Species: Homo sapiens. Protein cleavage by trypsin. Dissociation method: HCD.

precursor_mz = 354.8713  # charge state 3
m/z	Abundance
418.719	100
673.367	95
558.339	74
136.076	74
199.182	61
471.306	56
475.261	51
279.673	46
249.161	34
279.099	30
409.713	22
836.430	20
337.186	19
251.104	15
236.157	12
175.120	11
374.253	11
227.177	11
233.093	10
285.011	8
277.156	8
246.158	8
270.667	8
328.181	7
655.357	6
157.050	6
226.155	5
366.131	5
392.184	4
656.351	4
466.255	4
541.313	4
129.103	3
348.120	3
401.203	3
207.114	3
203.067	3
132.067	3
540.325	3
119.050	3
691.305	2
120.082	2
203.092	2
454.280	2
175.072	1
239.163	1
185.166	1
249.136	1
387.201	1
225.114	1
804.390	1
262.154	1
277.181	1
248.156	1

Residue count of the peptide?
A total of 9 residues.

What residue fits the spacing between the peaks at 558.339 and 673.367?
Peak-to-peak difference 115.028; matches aspartate (D), residue mass 115.027.

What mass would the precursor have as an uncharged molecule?
Subtract 1.00728 from the m/z and multiply the result by 3: 1061.592 Da.

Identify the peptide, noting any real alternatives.
1) LLYDSPKAR, very strong

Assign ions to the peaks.
136.076 (immonium Y), 175.072 (internal-DS-28), 175.120 (y1), 199.182 (a2), 203.067 (internal-DS), 226.155 (internal-PK), 227.177 (b2), 236.157 (y4(2+)), 246.158 (y2), 249.161 (internal-LY-28), 251.104 (internal-YD-28), 270.667 (y5-18(2+)), 277.156 (internal-LY), 279.099 (internal-YD), 279.673 (y5(2+)), 328.181 (y6-18(2+)), 337.186 (y6(2+)), 348.120 (internal-YDS-18), 366.131 (internal-YDS), 374.253 (y3), 392.184 (internal-LYD), 409.713 (y7-18(2+)), 418.719 (y7(2+)), 454.280 (y4-17), 466.255 (y8-18(2+)), 471.306 (y4), 475.261 (y8(2+)), 540.325 (y5-18), 541.313 (y5-17), 558.339 (y5), 655.357 (y6-18), 673.367 (y6), 836.430 (y7)

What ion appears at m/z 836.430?
That's y7 at m/z 836.430, in other words the last 7 residues (YDSPKAR), charge 1+.